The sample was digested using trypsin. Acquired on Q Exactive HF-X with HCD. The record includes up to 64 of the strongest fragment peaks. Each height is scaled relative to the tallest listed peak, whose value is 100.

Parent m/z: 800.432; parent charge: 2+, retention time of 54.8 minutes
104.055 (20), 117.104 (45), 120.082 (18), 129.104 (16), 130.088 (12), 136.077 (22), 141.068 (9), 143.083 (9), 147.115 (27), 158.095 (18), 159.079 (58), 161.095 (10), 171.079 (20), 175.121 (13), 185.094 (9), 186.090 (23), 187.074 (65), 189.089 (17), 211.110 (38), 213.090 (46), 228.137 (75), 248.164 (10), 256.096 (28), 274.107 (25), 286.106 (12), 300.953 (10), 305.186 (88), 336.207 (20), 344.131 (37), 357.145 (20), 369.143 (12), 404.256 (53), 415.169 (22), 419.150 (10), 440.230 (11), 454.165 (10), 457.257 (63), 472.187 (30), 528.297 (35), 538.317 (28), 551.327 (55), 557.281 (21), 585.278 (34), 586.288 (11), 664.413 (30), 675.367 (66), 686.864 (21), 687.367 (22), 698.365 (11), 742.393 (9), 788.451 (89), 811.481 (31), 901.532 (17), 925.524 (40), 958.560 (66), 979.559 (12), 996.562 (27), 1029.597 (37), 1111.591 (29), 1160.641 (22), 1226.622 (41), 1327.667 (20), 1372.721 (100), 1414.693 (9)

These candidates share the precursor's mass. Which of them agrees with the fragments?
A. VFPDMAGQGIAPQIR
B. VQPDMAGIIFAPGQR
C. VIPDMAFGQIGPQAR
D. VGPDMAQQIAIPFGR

Answer: B, VQPDMAGIIFAPGQR.

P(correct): 99%
Fragment matches: 104.055 [M immonium] | 120.082 [F immonium] | 158.095 [y1-NH3] | 175.121 [y1] | 211.110 [b2-NH3] | 228.137 [b2] | 344.131 [int. PDM] | 415.169 [int. PDMA] | 440.230 [y4-NH3] | 457.257 [y4] | 528.297 [y5] | 585.278 [int. PDMAGI] | 675.367 [y6] | 686.864 [y13++] | 687.367 [y13++ isotope] | 788.451 [y7] | 901.532 [y8] | 958.560 [y9] | 1029.597 [y10] | 1160.641 [y11] | 1372.721 [y13]